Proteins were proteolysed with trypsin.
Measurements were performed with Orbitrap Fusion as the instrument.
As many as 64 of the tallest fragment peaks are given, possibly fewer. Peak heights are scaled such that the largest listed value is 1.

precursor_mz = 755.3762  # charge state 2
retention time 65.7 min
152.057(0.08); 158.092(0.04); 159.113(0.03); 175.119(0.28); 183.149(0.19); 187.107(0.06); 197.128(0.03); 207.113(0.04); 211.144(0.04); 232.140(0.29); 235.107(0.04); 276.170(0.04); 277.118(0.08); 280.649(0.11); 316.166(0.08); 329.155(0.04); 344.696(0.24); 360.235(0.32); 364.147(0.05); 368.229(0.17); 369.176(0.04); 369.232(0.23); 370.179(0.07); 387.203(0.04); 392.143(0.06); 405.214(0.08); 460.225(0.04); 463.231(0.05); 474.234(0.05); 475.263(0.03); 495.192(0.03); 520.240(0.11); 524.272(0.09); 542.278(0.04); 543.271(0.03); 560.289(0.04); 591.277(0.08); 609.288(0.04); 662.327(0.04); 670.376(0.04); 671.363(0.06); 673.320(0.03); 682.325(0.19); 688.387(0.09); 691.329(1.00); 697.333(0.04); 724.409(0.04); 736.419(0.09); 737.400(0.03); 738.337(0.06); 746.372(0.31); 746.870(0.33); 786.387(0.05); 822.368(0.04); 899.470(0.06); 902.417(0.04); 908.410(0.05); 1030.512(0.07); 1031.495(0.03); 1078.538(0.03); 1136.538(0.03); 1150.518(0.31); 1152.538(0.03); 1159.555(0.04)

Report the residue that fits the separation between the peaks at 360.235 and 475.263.
For a gap of 115.028, the match is aspartate (D), with residue mass 115.027.

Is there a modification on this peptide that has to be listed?
Negative.

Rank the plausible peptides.
VSFEMLDGRDGRK - 99%

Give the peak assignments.
360.235 y(3), 475.263 y(4), 688.387 y(6), 344.696 y(6) 2+, 524.272 y(9) 2+, 662.327 y(11) 2+, 187.107 b(2), 822.368 b(7), 1150.518 b(10), 682.325 b(12) 2+, 670.376 y(6)-H2O, 671.363 y(6)-NH3, 786.387 y(7)-NH3, 899.470 y(8)-NH3, 1030.512 y(9)-NH3, 1159.555 y(10)-NH3, 697.333 y(12)-NH3 2+, 316.166 b(3)-H2O, 673.320 b(12)-H2O 2+, 159.113 a(2), 746.372 prec-H2O 2+, 746.870 prec-NH3 2+, 329.155 int(DGR), 364.147 int(SFE), 495.192 int(SFEM)